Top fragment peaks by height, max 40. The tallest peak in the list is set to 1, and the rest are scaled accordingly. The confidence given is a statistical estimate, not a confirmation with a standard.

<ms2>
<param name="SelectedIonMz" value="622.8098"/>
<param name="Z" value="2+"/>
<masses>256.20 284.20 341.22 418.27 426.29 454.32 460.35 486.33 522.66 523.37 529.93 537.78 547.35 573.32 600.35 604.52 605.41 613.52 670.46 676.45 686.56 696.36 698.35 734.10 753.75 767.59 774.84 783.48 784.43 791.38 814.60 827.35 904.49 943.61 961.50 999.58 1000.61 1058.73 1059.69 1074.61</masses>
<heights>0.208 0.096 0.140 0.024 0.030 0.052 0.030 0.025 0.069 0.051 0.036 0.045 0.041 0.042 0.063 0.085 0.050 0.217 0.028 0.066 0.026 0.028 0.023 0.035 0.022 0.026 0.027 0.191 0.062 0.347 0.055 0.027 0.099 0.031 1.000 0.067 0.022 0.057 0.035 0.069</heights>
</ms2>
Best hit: (cam)-ILGIDEENER
Reliability: 85%
Modified residues: carbamidomethylation on the N-terminus
Cleavages seen: 7 of 9
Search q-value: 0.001
Source protein: Small ribosomal subunit protein bS1 (rpsA, Q99U14)
Protein positions: 333-342
Protein's organism: Staphylococcus aureus
Precursor neutral mass: 1243.605 Da
Annotated peaks: 418.27 y3 | 547.35 y4 | 676.45 y5 | 791.38 y6 | 904.49 y7 | 961.50 y8 | 1074.61 y9 | 537.78 y9^2 | 284.20 b2 | 341.22 b3 | 454.32 b4 | 698.35 b6 | 827.35 b7 | 256.20 a2 | 426.29 a4 | 670.46 a6

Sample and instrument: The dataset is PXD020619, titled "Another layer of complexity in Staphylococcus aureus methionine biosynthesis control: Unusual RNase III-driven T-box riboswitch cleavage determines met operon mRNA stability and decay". The sample material stems from Staphylococcus aureus subsp. aureus str. Newman. Recorded for this sample: strain: Newman; material: cells; medium: chemically defined medium without methionine; treatment: methionine addition after methionine deprivation; dose: 10 mM methionine. Peptides were generated by digestion with trypsin. Low-resolution MS/MS; allow 0.5 m/z on fragment masses.